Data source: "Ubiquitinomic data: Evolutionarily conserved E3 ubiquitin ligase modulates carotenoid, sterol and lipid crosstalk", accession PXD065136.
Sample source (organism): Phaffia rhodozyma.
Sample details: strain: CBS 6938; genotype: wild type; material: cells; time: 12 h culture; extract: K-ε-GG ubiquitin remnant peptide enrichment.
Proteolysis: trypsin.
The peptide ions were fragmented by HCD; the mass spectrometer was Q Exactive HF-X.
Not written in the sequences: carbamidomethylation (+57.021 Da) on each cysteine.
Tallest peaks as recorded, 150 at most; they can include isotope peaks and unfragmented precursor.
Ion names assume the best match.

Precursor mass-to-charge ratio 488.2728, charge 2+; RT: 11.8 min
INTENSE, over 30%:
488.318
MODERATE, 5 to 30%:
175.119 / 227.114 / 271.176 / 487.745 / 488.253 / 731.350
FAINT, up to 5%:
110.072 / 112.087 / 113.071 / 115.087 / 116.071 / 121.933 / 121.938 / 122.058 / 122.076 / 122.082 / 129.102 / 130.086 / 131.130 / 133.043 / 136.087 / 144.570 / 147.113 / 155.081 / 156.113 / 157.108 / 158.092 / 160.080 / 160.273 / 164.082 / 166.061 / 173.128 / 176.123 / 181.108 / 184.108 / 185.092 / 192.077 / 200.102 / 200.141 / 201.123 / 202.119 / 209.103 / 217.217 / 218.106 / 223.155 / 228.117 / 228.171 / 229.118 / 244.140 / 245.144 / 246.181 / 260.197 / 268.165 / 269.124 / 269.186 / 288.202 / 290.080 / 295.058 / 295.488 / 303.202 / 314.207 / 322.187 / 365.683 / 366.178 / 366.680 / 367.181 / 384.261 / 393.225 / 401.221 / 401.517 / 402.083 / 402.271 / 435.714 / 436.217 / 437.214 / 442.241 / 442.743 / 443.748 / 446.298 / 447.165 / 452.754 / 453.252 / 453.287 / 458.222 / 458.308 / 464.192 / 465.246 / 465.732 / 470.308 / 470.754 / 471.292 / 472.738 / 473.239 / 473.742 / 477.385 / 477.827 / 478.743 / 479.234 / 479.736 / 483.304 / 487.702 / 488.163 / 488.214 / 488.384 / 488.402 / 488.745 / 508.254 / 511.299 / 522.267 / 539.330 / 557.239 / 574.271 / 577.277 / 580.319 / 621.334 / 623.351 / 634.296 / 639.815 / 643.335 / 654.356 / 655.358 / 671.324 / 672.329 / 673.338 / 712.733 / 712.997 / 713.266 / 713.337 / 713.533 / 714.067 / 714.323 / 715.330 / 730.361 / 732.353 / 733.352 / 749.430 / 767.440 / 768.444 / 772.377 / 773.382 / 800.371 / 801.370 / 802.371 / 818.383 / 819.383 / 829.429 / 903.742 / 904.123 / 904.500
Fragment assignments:
y1	147.113
y2	246.181
y3	303.202
y4	402.271
y5	539.330
y6	654.356
y7	767.440
y8	904.500
y8++	452.754
b2	209.103
b3	322.187
b4	437.214
b5	574.271
b7	730.361
b7++	365.683
b8	829.429
y1-H2O	129.102
y1-NH3	130.086
y2-H2O	228.171
y4-H2O	384.261
y7-H2O	749.430
a2	181.108
imm H	110.072
y8++ isotope	453.252
y6 isotope	655.358
y7 isotope	768.444
Peptide matches:
1. AHLDHVGVK, 99%
Calculated mass: 974.5298 Da; Precursor error: +1.3 ppm; Explained intensity: 6%; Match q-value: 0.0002; From protein: adenosylhomocysteinase (A0A0F7SM14)